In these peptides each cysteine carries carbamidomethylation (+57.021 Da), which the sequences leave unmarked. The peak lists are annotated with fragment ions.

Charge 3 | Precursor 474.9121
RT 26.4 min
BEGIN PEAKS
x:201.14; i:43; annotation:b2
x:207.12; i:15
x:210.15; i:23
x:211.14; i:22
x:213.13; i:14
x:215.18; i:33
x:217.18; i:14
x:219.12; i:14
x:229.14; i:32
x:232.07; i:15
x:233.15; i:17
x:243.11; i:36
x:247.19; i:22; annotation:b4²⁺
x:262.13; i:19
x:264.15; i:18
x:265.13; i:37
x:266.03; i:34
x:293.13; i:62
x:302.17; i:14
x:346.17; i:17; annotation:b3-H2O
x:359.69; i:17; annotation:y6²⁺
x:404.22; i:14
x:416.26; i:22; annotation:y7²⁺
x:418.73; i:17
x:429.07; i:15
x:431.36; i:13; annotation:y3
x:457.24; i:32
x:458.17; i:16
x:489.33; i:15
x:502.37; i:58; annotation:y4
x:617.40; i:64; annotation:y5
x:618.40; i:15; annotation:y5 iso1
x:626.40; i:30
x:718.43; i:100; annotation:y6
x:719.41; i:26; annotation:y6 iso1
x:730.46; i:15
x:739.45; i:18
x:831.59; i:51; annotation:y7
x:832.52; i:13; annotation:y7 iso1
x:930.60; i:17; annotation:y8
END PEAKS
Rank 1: EAYEVLTDAQKR
Posterior probability: 99%
Modifications: none
Elemental formula: C61H99N17O22
Monoisotopic mass: 1421.7151 Da
Mass error: -0.4 ppm
Cleavages seen: 7 of 11
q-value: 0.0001
Measured neutral mass: 1421.714 Da
Residues whose order the peaks leave open: E1-A2, Y3-E4, Q10-R12

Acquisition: Digestion enzyme: trypsin. Fragmentation used: HCD. Expect fragment mass errors of up to 0.5 m/z.